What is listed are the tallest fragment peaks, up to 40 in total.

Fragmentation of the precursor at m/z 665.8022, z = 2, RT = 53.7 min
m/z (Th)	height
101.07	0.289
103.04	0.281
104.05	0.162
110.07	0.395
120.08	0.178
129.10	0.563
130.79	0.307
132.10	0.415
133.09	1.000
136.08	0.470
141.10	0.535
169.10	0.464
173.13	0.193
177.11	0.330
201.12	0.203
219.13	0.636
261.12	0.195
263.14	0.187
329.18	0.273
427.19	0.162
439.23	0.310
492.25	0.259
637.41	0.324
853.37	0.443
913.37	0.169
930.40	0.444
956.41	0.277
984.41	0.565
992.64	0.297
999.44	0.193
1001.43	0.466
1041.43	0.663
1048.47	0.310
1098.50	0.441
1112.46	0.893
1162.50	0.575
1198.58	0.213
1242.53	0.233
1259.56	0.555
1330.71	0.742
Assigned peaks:
b9 1112.46
y2 219.13
y9 1162.50
b8 984.41
y10 1259.56
a2 141.10
imm Y 136.08
b2 169.10
b7 853.37
y9-CH4SO 1098.50
y1 132.10
b9-CH4SO 1048.47
imm Q 101.07
a8 956.41
y3-H2O 329.18
y10-NH3 1242.53
y2-H2O 201.12
internal PY 261.12
y8 999.44
b7++ 427.19
imm M 104.05
Leading candidate: APYMRSM(ox)MQSL, moderate, 65%; APYM(ox)RSMMQSL, very weak, 35%

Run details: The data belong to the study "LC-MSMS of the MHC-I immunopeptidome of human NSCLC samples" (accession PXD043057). Sample: Homo sapiens. Recorded for this sample: material: lung tumor tissue; clinical group: non-small cell lung carcinoma; extract: MHC class I immunoprecipitation (W6/32), eluted peptides. No protease was used to prepare these peptides. Instrument: orbitrap.